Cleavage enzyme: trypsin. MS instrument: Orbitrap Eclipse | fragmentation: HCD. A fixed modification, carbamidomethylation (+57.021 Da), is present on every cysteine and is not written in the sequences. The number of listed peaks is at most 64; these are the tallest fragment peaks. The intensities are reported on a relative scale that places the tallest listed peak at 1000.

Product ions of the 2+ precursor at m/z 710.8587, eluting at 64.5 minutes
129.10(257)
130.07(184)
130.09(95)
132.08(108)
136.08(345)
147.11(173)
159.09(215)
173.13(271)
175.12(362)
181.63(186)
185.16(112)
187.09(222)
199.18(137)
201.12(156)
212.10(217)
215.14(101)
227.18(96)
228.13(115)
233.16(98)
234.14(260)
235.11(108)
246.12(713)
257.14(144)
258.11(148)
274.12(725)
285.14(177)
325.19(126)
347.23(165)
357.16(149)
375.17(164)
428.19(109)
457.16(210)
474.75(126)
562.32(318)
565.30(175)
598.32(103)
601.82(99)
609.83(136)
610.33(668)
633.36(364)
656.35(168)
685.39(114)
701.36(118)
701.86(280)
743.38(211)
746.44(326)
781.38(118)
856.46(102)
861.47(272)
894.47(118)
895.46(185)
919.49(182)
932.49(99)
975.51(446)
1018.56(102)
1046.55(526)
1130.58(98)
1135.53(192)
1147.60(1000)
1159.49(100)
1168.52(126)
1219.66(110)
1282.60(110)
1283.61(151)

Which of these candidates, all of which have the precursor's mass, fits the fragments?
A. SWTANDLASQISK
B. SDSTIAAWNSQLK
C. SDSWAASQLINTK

Option A: SWTANDLASQISK.

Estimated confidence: 99%
Peak identities:
1147.60	y11
274.12	b2
246.12	a2
1046.55	y10
975.51	y9
633.36	y6
746.44	y7
562.32	y5
701.86	p-H2O^2+
861.47	y8
173.13	internal IS-CO
234.14	y2
129.10	y1-H2O
159.09	immonium W
565.30	y11-H2O^2+
147.11	y1
347.23	y3
375.17	b3
201.12	internal IS
357.16	b3-H2O
428.19	b4-H2O
130.09	y1-NH3